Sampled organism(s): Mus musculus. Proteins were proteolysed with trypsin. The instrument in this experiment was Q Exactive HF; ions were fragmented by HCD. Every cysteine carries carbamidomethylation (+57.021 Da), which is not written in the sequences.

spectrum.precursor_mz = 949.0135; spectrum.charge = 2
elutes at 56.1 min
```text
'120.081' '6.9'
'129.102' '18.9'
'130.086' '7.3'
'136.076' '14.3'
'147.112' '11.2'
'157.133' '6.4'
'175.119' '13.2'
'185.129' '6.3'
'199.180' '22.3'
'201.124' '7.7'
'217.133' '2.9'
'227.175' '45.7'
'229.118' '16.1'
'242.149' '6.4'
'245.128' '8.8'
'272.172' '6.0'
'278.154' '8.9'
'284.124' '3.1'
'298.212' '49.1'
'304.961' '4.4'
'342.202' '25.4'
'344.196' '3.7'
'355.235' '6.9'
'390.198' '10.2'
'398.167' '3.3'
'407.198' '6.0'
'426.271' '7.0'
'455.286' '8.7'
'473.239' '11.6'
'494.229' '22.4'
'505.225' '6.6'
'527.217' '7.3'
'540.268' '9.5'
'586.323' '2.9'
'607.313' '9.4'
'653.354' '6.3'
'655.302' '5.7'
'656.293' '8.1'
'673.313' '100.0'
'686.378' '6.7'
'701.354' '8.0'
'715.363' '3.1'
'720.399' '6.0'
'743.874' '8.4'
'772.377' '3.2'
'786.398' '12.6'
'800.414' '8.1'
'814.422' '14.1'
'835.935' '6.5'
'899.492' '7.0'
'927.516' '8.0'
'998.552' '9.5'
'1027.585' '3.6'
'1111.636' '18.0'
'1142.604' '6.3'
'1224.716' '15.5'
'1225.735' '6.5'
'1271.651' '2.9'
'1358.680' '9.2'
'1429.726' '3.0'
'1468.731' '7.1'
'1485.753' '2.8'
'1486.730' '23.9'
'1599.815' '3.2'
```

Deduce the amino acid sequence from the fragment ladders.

Charge 2+ and m/z 949.0135 put the neutral mass of the precursor at 1896.012 Da.

Start at 19.018 (water plus a proton) and follow the y series from the C-terminus:
y1 147.112: +128.094 = K
y3 390.198: +243.086 = a gap, perhaps D + Q, or E + N, or G + W
y4 505.225: +115.027 = D
y6 673.313: +168.088 = a gap, perhaps A + P
y7 786.398: +113.085 = L/I
y8 899.492: +113.094 = L/I
y9 1027.585: +128.093 = K
y10 1142.604: +115.019 = D
y11 1271.651: +129.047 = E
y12 1358.680: +87.029 = S
y13 1429.726: +71.046 = A
y14 1486.730: +57.004 = G
y15 1599.815: +113.085 = L/I
Last y ion to MH+: 297.20 = an unassigned stretch

b series (read from the N-terminus; start 1.007, a proton):
b2 227.175: +226.168 = a gap consistent with L/I + L/I
b3 298.212: +71.037 = A
b? 998.552: +700.340 = an unassigned stretch
b? 1111.636: +113.084 = L/I
b? 1224.716: +113.080 = L/I

Together the steps give [226.168 Da]ALGASEDKLL[168.088 Da]D[243.086 Da]K, with each open stretch written as its mass. L stands for leucine or isoleucine, which have the same mass.

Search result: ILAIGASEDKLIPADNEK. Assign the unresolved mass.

Gap 226.168 -> IL (226.168)
Gap 168.088 -> PA (168.090)
Gap 243.086 -> NE (243.086)
The whole peptide comes to 1896.020 Da, against 1896.012 measured.

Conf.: confident
Fragment annotation:
y1 +K	147.112
y3 +NE	390.198
y4 +D	505.225
y6 +PA	673.313
y7 +I	786.398
y8 +L	899.492
y9 +K	1027.585
y10 +D	1142.604
y11 +E	1271.651
y12 +S	1358.680
y13 +A	1429.726
y13²⁺	715.363
y14 +G	1486.730
y14²⁺	743.874
y15 +I	1599.815
y15²⁺	800.414
y16²⁺ +A	835.935
b2 +IL	227.175
b3 +A	298.212
b10	998.552
b11 +L	1111.636
b12 +I	1224.716
y1-H2O	129.102
y1-NH3	130.086
y6-H2O	655.302
y6-NH3	656.293
y14-H2O	1468.731
a2	199.180
int(LA-CO)	157.133
int(LA)	185.129
int(AIG)	242.149
int(PAD)	284.124
int(LAIG)	355.235
int(PADN)	398.167